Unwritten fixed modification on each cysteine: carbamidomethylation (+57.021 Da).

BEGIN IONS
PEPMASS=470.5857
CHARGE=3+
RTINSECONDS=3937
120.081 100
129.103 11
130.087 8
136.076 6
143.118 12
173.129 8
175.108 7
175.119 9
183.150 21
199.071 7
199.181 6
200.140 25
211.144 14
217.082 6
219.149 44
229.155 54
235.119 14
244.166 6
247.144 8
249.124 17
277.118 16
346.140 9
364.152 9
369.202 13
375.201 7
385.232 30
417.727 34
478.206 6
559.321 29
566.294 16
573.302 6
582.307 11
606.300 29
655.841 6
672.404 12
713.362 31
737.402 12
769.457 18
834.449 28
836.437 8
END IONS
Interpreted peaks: y2 = 229.155 | y6 = 737.402 | y6 2+ = 369.202 | y7 = 834.449 | y7 2+ = 417.727 | y10 2+ = 582.307 | y11 2+ = 655.841 | b2 = 247.144 | y2-H2O = 211.144 | y10-H2O 2+ = 573.302 | a2 = 219.149 | internal Q[Deamidated]S-H2O = 199.071 | internal Q[Deamidated]S = 217.082 | internal PH = 235.119 | internal FQ[Deamidated]-CO = 249.124 | internal FQ[Deamidated] = 277.118 | internal FQ[Deamidated]S-H2O = 346.140 | internal FQ[Deamidated]S = 364.152 | internal PHEN = 478.206 | internal PHENK = 606.300 | imm. F = 120.081
Call: VFQ[Deamidated]SLPHENKPL
Chance of being right: 0.90
Lower-ranked matches: none
Modifications: deamidation on Q3; Chemical formula: C65H100N16O19; Monoisotopic mass: 1408.7351 Da; Precursor mass error: +0.1 ppm; Bonds covered: 5 of 11; Protein match: Cystatin-B (CSTB, P04080); Protein positions: 69-80; Neutral mass: 1408.735 Da

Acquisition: This one is from Homo sapiens. The experiment used HCD for fragmentation.